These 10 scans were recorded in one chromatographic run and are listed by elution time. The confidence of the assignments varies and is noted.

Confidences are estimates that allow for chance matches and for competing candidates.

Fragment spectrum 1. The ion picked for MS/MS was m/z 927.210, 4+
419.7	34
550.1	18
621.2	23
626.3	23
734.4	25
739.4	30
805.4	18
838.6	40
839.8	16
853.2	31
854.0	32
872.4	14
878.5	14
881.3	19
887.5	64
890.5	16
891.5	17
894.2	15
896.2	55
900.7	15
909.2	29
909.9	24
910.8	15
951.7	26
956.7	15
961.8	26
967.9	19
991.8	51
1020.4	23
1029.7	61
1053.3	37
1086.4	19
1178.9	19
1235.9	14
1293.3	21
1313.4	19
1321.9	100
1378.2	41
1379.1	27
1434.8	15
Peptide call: (tmt)-NNPAIVIIGNNGQIHYDHQNDGASQALASC(cam)QR via the M+1 peak
P(correct): 75%
Ions assigned:
ion	m/z
b6²⁺	419.7
y4	550.1
y5	621.2
b4	626.3
y6	734.4
b5	739.4
y7	805.4
b6	838.6
b6+i	839.8
b21³⁺	853.2
b22³⁺	872.4
y24³⁺	881.3
b7	951.7
y26³⁺	956.7
y9	1020.4
y18²⁺	1029.7
y19²⁺	1086.4
y21²⁺	1178.9
y22²⁺	1235.9

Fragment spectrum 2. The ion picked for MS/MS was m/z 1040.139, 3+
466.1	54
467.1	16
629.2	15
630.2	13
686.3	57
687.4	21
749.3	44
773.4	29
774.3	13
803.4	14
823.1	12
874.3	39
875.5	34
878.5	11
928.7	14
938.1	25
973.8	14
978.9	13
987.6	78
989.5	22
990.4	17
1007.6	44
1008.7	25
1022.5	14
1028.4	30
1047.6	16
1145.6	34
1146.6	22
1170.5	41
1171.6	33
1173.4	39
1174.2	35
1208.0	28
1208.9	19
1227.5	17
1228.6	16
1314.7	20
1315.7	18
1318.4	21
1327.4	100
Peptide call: (tmt)-QVYEEEYGSSLEDDVVGDTSGYYQR via the M+1 peak
P(correct): 75%
Ions assigned:
ion	m/z
y3	466.1
y3+i	467.1
y4	629.2
y5	686.3
y5+i	687.4
b4	749.3
y6	773.4
y6+i	774.3
y7	874.3
b5	878.5
b14-H2O²⁺	928.7
y8	989.5
y8+i	990.4
b6	1007.6
b6+i	1008.7
y10	1145.6
y10+i	1146.6
b7	1170.5
b7+i	1171.6
b19²⁺	1173.4
b8	1227.5
b8+i	1228.6
b9	1314.7
b9+i	1315.7

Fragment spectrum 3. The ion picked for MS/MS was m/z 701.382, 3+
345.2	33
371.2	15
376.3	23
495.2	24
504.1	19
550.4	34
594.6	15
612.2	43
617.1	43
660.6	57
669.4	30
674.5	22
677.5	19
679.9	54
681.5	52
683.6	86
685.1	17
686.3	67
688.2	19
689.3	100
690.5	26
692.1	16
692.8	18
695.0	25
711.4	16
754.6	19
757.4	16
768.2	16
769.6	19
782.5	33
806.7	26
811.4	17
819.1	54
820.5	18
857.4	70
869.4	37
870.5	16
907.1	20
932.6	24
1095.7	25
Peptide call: (tmt)-MTMLLLYHSTMSSK(tmt) via the M+1 peak
P(correct): 99%
PTMs: a TMT 6/10/11-plex tag on the N-terminus and a TMT 6/10/11-plex tag on K14
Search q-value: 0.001
Ions assigned:
ion	m/z
y1	376.3
y7²⁺	504.1
y3	550.4
b8²⁺	617.1
b9²⁺	660.6
y4	681.5
b10²⁺	711.4
y5	782.5
y6	869.4
y6+i	870.5
b6	932.6
b7	1095.7

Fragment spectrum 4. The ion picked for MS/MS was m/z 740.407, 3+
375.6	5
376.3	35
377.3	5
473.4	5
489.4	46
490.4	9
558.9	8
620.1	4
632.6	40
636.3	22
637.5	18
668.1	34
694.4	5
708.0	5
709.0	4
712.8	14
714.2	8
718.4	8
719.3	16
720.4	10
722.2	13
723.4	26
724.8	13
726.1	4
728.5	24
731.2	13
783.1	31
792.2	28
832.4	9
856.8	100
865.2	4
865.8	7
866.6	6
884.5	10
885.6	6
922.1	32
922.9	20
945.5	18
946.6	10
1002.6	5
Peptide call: (tmt)-VNEM(ox)IIGGGMAYTFLK(tmt) via the M+1 peak
P(correct): 90%
PTMs: a TMT 6/10/11-plex tag on the N-terminus, oxidation on M4 and a TMT 6/10/11-plex tag on K16
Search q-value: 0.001
Ions assigned:
ion	m/z
y1	376.3
y1+i	377.3
y2	489.4
y2+i	490.4
b9²⁺	558.9
y10²⁺	637.5
b4	719.3
b13-H2O²⁺	783.1
b13²⁺	792.2
b5	832.4
b15²⁺	922.1
b6 or y15²⁺	945.5
b7	1002.6

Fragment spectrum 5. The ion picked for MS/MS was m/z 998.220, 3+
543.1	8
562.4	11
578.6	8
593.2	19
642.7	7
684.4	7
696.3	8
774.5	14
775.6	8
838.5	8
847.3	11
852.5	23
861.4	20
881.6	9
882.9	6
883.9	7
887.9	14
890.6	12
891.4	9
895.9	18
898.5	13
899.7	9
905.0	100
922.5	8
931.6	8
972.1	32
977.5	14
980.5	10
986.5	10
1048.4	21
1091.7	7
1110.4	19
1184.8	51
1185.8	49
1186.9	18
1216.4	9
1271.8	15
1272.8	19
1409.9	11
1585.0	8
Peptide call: unknown

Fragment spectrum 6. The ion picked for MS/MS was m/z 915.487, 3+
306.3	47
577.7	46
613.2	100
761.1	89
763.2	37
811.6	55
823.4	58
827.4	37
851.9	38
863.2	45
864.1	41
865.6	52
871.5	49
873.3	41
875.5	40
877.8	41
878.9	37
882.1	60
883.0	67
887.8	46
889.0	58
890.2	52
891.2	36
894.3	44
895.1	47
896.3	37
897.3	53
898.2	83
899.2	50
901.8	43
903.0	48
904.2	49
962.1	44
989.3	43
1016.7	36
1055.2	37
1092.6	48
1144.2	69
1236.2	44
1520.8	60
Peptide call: unidentified

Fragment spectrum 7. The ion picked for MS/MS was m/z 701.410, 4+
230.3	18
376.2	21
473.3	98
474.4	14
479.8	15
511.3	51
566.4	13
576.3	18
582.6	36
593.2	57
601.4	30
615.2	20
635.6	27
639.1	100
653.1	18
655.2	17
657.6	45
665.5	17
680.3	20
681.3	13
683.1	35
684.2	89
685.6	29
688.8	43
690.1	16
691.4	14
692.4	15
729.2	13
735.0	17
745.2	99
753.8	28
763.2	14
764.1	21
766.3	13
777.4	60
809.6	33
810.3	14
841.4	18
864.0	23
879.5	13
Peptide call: (tmt)-APIPQK(ac)QEILVEPEPLFGAPK(tmt) via the M+1 peak
P(correct): 80%
Ions assigned:
ion	m/z
y1	376.2
y2	473.3
y2+i	474.4
y7²⁺	479.8
b3	511.3
b8²⁺	582.6
y9²⁺	593.2
y4	601.4
b9²⁺	639.1
y10²⁺	657.6
b11²⁺	745.2
b12²⁺	809.6

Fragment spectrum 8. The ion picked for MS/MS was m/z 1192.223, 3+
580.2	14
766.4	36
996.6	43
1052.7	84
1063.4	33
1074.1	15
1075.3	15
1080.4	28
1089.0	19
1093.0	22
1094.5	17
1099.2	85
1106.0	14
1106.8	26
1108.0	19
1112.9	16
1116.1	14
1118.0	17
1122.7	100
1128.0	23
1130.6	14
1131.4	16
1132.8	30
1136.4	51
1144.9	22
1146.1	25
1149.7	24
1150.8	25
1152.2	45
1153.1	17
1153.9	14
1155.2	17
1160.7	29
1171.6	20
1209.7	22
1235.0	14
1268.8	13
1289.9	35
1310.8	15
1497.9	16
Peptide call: (tmt)-VNGSYEALSGGSTSEGFEDFTGGVTEWYELR via the M+1 peak
P(correct): 90%
PTMs: a TMT 6/10/11-plex tag on the N-terminus
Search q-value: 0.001
Ions assigned:
ion	m/z
y4	580.2
y5	766.4
y7	996.6
y18-H2O²⁺	1052.7
b8	1063.4
a9	1122.7
b20²⁺	1132.8
b9	1150.8
y10	1209.7
b24²⁺	1289.9
y11	1310.8
b27²⁺	1497.9

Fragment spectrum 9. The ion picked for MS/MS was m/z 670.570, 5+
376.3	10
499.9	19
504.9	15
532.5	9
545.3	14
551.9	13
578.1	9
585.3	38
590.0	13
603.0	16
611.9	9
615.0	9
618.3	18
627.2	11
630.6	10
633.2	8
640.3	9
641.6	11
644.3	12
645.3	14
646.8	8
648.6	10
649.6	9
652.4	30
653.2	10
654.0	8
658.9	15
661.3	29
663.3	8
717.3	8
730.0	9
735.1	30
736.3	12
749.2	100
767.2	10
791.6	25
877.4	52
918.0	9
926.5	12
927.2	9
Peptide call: (tmt)-ILVLVSHSQDFLNGVC(cam)TNIIHMHNK(tmt) via the M+1 peak
P(correct): 85%
PTMs: a TMT 6/10/11-plex tag on the N-terminus, carbamidomethylation on C16 and a TMT 6/10/11-plex tag on K25
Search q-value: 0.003
Ions assigned:
ion	m/z
y1	376.3
y6²⁺	504.9
y3	627.2
b10²⁺	661.3
b11²⁺	735.1
b12²⁺	791.6
y5-H2O or b14²⁺	877.4
b15²⁺	926.5

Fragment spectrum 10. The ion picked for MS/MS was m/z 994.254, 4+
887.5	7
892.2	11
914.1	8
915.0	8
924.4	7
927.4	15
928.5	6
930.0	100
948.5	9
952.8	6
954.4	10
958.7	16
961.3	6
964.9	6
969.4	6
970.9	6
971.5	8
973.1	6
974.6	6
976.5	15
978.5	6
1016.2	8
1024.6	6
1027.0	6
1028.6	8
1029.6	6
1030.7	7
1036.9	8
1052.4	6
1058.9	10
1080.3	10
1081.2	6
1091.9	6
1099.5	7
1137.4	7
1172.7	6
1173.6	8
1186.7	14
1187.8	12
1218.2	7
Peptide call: (tmt)-YPQAVFLEVDVHQC(cam)QGTAATNNISATPTFLFFR via the M+2 peak
P(correct): 55%
Other possibilities: (tmt)-YPQAVFLEVDVHQC(cam)QGTAATN(deam)NISATPTFLFFR via the M+1 peak (15%); (tmt)-YPQAVFLEVDVHQC(cam)QGTAATNN(deam)ISATPTFLFFR via the M+1 peak (10%)
Deamidation and a 13C precursor both add about 1 Da.
Ions assigned for the first candidate:
ion	m/z
y7	927.4
y7+i	928.5
b14²⁺	958.7
y8	1028.6
y8+i	1029.6
y10	1186.7
y10+i	1187.8

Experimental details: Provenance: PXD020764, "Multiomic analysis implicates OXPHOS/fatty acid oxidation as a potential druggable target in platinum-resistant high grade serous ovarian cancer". Species of origin: Homo sapiens. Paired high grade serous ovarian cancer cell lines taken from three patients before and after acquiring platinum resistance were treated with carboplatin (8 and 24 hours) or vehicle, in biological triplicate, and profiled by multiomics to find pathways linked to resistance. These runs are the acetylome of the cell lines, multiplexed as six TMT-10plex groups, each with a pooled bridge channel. Experimental condition: material: cells; health: high grade serous ovarian cancer; extract: acetyl-lysine peptide enrichment (acetylome); multiplexed conditions: cell line pairs (platinum-sensitive and resistant), carboplatin 8 h, 24 h or vehicle, plus bridge channel. The protease used was trypsin. The instrument was Orbitrap Fusion, and the fragmentation method was CID. MS2 resolution: low (0.5 m/z tolerance).